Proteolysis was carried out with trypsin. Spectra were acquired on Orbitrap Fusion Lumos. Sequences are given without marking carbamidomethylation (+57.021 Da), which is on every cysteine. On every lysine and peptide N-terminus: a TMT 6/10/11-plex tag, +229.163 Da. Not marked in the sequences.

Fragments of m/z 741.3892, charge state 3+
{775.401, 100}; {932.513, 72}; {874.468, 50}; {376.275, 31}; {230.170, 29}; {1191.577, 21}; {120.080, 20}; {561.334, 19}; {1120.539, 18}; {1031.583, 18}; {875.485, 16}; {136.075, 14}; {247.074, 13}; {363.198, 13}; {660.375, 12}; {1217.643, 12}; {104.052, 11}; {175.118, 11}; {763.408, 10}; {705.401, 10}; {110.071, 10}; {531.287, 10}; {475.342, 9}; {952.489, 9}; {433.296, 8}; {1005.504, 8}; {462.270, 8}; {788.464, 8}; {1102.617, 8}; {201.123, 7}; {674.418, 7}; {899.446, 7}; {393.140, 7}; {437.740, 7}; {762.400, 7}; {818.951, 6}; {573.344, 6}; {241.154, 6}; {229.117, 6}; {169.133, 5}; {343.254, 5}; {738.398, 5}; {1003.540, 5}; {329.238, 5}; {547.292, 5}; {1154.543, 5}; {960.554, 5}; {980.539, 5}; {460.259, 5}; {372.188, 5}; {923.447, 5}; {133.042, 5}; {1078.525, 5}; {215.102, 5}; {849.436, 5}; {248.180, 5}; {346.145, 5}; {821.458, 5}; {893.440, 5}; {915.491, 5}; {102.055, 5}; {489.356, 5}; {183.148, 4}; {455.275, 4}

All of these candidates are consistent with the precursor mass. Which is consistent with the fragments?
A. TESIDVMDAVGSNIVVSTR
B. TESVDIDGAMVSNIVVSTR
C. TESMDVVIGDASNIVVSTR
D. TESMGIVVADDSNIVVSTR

Answer A: TESIDVMDAVGSNIVVSTR. b and y ions matched: 19 for A, 10 for B, 10 for C and 9 for D.

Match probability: 0.99
Peak labels: 175.12 (y1); 363.20 (y3); 462.27 (y4); 561.33 (y5); 674.42 (y6); 788.46 (y7); 875.49 (y8); 932.51 (y9); 1031.58 (y10); 1102.62 (y11); 1217.64 (y12); 460.26 (b2); 547.29 (b3); 660.38 (b4); 775.40 (b5); 874.47 (b6); 1005.50 (b7); 1120.54 (b8); 1191.58 (b9); 915.49 (y9-NH3); 201.12 (int(SI)); 215.10 (int(DV)); 229.12 (int(ID)); 247.07 (int(MD)); 346.15 (int(DVM)); 372.19 (int(GSNI)); 102.06 (immonium E); 104.05 (immonium M); 230.17 (whole tag)
Probable second peptide in the scan: VFFDVDIGGER, charge 2, m/z 741.89; its peaks: 531.29 (y5); 738.40 (b4); 952.49 (b6); 1154.54 (y10)